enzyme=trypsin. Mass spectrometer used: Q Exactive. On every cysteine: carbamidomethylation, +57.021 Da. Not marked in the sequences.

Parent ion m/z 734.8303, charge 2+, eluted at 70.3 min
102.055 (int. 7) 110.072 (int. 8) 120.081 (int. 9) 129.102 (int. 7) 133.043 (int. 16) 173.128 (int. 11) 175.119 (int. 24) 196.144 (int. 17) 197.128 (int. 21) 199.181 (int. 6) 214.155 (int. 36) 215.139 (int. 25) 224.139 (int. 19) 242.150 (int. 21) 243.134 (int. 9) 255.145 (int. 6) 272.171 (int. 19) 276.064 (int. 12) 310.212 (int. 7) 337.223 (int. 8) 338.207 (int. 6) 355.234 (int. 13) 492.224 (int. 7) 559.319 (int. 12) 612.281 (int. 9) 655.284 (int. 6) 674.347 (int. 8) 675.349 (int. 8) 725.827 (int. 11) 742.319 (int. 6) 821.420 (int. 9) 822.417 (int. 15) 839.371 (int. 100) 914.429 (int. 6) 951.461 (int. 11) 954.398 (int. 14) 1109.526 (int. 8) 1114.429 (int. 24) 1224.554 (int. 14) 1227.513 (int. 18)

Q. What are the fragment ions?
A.
  175.119 y1 +R
  492.224 y4 +AMD
  655.284 y5 +Y
  742.319 y6 +S
  839.371 y7 +P
  954.398 y8 +D
  1114.429 y9 +C
  1227.513 y10 +I
  242.150 b2 +QL
  355.234 b3 +I
  224.139 b2-H2O
  337.223 b3-H2O
  338.207 b3-NH3
  612.281 b5-H2O
  214.155 a2
  725.827 parent-H2O^2
  276.064 int CD
  133.043 C(cam) immonium

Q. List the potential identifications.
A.
1. QLICDPSYAMDR (99%)